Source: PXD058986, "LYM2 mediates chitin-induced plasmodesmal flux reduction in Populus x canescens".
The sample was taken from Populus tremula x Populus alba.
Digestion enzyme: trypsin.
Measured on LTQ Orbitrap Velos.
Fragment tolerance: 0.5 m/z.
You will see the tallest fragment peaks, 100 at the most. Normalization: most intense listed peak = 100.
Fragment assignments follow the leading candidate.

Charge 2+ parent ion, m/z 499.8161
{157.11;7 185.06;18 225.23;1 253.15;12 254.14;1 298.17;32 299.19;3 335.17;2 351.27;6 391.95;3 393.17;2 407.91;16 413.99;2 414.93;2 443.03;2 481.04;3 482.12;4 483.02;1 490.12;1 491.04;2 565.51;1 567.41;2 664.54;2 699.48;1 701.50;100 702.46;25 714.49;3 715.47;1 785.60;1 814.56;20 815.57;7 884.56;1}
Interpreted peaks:
157.11 a2
185.06 b2
253.15 y5++
298.17 b3
335.17 y3
351.27 y7++
407.91 y8++
491.04 parent-H2O++
664.54 b7
701.50 y7
702.46 y7 iso1
814.56 y8
815.57 y8 iso1
Candidate peptides:
1. ALLPVAVTSK (near certain, 99%)
Modifications: none | Explained intensity: 87% | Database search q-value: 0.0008 | Precursor neutral mass: 997.618 Da